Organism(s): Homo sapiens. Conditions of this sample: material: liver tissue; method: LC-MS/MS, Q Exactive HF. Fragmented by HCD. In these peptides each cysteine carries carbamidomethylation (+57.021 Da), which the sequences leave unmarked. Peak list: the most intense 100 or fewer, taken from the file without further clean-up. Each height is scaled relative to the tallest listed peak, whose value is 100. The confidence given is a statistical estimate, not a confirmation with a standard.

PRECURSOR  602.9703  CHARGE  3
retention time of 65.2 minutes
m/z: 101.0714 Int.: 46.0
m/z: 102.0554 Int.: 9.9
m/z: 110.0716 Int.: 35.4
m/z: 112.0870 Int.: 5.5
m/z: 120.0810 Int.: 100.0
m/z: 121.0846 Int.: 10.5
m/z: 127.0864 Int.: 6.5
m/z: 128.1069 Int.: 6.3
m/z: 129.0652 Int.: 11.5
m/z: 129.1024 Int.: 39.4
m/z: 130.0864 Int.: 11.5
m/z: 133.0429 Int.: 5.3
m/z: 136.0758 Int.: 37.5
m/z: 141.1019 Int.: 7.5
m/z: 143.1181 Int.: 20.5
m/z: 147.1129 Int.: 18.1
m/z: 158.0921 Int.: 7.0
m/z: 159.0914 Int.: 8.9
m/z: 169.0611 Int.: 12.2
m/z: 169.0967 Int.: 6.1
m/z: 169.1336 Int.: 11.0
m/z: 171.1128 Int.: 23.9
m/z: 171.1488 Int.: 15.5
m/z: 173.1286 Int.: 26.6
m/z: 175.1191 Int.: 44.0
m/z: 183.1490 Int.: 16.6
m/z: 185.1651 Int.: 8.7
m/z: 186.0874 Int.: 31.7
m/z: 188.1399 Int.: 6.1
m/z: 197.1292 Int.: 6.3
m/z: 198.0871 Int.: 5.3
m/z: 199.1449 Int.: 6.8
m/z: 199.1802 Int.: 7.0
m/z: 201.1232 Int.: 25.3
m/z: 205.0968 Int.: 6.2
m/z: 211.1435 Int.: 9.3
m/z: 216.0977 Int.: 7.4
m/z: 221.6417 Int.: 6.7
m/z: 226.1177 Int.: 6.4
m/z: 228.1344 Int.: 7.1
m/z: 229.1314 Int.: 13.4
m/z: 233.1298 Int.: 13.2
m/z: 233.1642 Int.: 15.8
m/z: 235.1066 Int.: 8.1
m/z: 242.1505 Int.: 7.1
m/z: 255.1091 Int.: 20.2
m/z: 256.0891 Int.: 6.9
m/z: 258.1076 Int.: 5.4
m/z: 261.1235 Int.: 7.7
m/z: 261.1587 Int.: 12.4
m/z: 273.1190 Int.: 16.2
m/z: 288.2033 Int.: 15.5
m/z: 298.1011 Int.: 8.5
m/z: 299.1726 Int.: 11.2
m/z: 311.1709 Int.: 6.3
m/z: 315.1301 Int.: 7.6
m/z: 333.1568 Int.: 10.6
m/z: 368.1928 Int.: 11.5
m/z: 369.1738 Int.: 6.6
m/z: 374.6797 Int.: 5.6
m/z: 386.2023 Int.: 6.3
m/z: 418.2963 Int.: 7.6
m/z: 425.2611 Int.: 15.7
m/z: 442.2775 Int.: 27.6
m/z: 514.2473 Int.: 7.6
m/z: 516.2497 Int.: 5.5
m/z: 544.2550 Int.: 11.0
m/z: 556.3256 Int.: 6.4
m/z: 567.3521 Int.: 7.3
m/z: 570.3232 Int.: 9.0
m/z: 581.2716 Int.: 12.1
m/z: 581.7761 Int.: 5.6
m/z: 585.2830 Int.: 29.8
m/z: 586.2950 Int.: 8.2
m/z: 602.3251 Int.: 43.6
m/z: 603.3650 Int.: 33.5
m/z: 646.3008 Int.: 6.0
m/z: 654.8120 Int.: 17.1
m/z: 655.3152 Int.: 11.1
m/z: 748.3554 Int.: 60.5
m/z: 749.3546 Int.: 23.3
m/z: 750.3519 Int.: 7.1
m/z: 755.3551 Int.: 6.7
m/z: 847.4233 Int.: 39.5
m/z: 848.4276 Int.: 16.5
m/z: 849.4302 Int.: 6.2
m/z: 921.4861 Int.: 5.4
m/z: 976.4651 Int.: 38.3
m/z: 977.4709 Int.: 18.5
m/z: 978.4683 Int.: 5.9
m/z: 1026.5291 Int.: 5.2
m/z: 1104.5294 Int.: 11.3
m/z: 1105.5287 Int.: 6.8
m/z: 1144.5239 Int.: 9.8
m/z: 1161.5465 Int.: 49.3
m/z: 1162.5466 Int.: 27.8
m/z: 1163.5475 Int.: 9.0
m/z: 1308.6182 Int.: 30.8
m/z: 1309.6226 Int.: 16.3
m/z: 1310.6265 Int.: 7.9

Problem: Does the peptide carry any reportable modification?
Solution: No reportable modification.

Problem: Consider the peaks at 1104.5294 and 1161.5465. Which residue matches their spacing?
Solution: The residue mass of glycine (G) is 57.0215, which matches the gap of 57.0171.

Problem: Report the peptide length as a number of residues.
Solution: 15 residues long.

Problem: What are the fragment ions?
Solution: y1 at 175.12; y2 at 288.20; y3 at 425.26; y5 at 748.36; y5++ at 374.68; y6 at 847.42; y7 at 976.47; y8 at 1104.53; y9 at 1161.55; y9++ at 581.27; y10 at 1308.62; y10++ at 654.81; b2 at 171.11; b3 at 299.17; b4 at 386.20; y1-NH3 at 158.09; y8-NH3++ at 544.26; y9-NH3 at 1144.52; y10-NH3++ at 646.30; b4-H2O at 368.19; b4-NH3 at 369.17; a2 at 143.12; SL-CO internal at 173.13; GQ internal at 186.09; QS-H2O internal at 198.09; SL internal at 201.12; FG internal at 205.10; QS internal at 216.10; LF-CO internal at 233.16; GQS-H2O internal at 255.11; QE internal at 258.11; LF internal at 261.16; GQS internal at 273.12; GQE internal at 315.13; FGQ internal at 333.16; imm(Q) at 101.07; imm(E) at 102.06; imm(H) at 110.07; imm(R-NH3) at 112.09; imm(F) at 120.08; imm(C(cam)) at 133.04; imm(Y) at 136.08; imm(F) isotope at 121.08; y9++ isotope at 581.78; y10++ isotope at 655.32; y5 isotope at 749.35; y5 2nd isotope at 750.35; y6 isotope at 848.43; y6 2nd isotope at 849.43; y7 isotope at 977.47; y7 2nd isotope at 978.47; y8 isotope at 1105.53; y9 isotope at 1162.55; y9 2nd isotope at 1163.55; y10 isotope at 1309.62; y10 2nd isotope at 1310.63

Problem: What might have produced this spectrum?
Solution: IGQSLFGQEVYCHLR (confident)

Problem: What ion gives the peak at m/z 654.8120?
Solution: Identity of m/z 654.8120: y10++ - the last 10 residues (FGQEVYCHLR), charge 2+.